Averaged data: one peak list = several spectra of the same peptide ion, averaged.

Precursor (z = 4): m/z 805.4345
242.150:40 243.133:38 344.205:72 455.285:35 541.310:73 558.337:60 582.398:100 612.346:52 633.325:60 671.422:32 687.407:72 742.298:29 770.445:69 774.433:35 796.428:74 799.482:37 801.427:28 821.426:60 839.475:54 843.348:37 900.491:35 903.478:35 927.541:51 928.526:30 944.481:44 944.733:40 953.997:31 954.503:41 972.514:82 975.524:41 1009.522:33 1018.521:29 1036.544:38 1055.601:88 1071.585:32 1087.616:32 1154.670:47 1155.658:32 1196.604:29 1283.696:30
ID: KLNLIPSM[Oxidation]ASIQTTLVNNEVSKPLFDMAK
P(correct): 0.90
Other possibilities: none found
Modifications: oxidation on M8; Formula: C142H240N36O44S2; Share of listed intensity explained: 20%; Source protein: Protein YdgA (ydgA, P77804); Residues whose order the peaks leave open: K1-I5, P6-S10, I11-Q12, T14-V20, S21-K22, P23-K29
Peak assignments:
b5 582.398
y7 821.426
y16^2 903.478
y17^2 953.997
y17^2+i 954.503
y18-NH3^2 1009.522
y9 1036.544
b10 1071.585

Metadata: The sample was taken from Escherichia coli. How were the ions fragmented? By HCD.